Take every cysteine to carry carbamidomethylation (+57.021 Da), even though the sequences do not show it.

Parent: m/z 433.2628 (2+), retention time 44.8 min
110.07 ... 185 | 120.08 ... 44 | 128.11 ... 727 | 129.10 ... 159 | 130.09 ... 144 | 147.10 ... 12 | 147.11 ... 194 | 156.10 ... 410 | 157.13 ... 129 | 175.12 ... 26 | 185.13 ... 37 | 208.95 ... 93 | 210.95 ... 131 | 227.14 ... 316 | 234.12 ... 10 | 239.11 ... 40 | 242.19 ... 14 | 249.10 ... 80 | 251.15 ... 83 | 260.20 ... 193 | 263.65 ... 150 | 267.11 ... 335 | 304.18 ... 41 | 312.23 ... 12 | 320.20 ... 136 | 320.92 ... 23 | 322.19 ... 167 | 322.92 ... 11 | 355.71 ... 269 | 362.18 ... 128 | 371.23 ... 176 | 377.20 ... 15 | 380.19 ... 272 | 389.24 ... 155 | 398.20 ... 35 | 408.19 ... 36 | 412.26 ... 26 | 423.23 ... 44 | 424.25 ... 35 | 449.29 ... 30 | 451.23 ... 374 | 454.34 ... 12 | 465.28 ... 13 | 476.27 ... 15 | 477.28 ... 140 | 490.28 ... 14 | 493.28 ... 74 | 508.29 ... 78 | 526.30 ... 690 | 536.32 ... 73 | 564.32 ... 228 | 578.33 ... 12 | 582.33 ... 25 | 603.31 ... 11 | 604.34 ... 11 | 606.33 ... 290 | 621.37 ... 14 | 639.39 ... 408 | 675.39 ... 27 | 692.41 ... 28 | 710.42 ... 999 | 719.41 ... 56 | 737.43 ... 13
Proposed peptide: (ac)-LALHELK
Posterior probability: 99%
PTMs: acetylation on the N-terminus | Elemental formula: C40H68N10O11 | Calculated monoisotopic mass: 864.5069 Da | Precursor mass error: +4.8 ppm | Intensity explained: 89% | Cleavages seen: 6 of 6 | Protein: GTP:AMP phosphotransferase AK3, mitochondrial (AK3, Q9UIJ7) | Position in protein: 74-80 | Species: Homo sapiens | Neutral mass: 864.511 Da | Order taken from the database: none
Matched peaks: 110.07 immonium H | 128.11 a1+ | 129.10 y1-H2O+ | 130.09 y1-NH3+ | 147.11 y1+ | 156.10 b1+ | 157.13 int(AL-CO) | 185.13 int(AL) | 227.14 b2+ | 239.11 int(HE-CO) | 242.19 y2-H2O+ | 249.10 int(HE-H2O) | 251.15 int(LH) | 260.20 y2+ | 263.65 y4++ | 267.11 int(HE) | 312.23 a3+ | 320.20 y5++ | 322.19 int(ALH) | 355.71 y6++ | 362.18 int(LHE-H2O) | 371.23 y3-H2O+ | 380.19 int(LHE) | 389.24 y3+ | 424.25 prec-H2O++ | 449.29 a4+ | 451.23 int(ALHE) | 477.28 b4+ | 493.28 int(LHEL) | 508.29 y4-H2O+ | 526.30 y4+ | 578.33 a5+ | 606.33 b5+ | 621.37 y5-H2O+ | 639.39 y5+ | 692.41 y6-H2O+ | 710.42 y6+ | 719.41 b6+

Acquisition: The sample was obtained from Homo sapiens. enzyme=trypsin. Which fragmentation method? HCD.